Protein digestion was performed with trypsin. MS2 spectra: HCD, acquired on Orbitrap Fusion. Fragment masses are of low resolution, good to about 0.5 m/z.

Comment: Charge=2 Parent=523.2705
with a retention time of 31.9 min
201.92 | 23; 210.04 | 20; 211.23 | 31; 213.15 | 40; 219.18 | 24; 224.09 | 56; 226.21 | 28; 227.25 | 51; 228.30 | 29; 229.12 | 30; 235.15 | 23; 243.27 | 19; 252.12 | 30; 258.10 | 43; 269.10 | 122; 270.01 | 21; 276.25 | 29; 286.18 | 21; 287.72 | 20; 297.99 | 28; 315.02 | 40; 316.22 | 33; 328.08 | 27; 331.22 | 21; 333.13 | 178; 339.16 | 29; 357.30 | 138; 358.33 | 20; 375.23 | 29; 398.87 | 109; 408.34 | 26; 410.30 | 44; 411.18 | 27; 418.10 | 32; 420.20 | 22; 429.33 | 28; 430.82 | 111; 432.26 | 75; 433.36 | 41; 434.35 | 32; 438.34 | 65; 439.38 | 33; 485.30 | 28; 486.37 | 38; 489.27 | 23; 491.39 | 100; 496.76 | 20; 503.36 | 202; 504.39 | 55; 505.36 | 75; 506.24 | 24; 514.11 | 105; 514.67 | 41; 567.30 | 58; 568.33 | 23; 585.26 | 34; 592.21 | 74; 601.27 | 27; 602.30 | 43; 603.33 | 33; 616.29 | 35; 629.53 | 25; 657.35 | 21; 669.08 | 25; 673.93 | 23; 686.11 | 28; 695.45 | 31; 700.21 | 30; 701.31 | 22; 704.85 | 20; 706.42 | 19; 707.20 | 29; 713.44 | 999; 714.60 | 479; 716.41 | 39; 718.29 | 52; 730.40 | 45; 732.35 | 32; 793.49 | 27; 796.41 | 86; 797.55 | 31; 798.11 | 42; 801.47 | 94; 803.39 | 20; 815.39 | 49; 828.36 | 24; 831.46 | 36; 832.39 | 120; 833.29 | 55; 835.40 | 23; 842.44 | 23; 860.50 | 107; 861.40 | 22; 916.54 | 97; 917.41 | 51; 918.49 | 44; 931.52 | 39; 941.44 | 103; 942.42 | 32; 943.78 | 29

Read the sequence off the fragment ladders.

Precursor record: m/z 523.2705 | charge 2+ | neutral mass 1044.526 Da.

The y series goes from the C-terminus, and its starting value is water plus a proton (19.018):
y2 276.25: +257.23 = a gap, perhaps A + W, or E + K/Q, or R + T
y3 375.23: +98.98 = V
y4 432.26: +57.03 = G
y5 503.36: +71.10 = A
y7 713.44: +210.08 = a gap, perhaps L/I + P
y8 860.50: +147.06 = maybe F, or M(+15.99)
y9 931.52: +71.02 = A
The last y ion falls 114.01 short of MH+, which corresponds to N

Sequence with mass gaps: NA{147.06}{210.08}AGV{257.23}.

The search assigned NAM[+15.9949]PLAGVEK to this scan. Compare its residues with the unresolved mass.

The gap of 147.06 is M[+15.9949], calculated 147.035.
The gap of 210.08 is PL, calculated 210.137.
The gap of 257.23 is EK, calculated 257.138.
Peptide mass: 1044.527 Da (calculated).

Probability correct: 99%
Interpreted peaks:
m/z 276.25: y(2)
m/z 333.13: b(3)
m/z 357.30: y(7)++ or y(3)-H2O
m/z 375.23: y(3)
m/z 430.82: y(8)++
m/z 432.26: y(4)
m/z 485.30: y(5)-H2O
m/z 503.36: y(5)
m/z 504.39: y(5) 13C
m/z 514.11: parent-H2O++
m/z 695.45: y(7)-H2O
m/z 713.44: y(7)
m/z 714.60: y(7) 13C
m/z 842.44: y(8)-H2O
m/z 860.50: y(8)
m/z 861.40: y(8) 13C
m/z 931.52: y(9)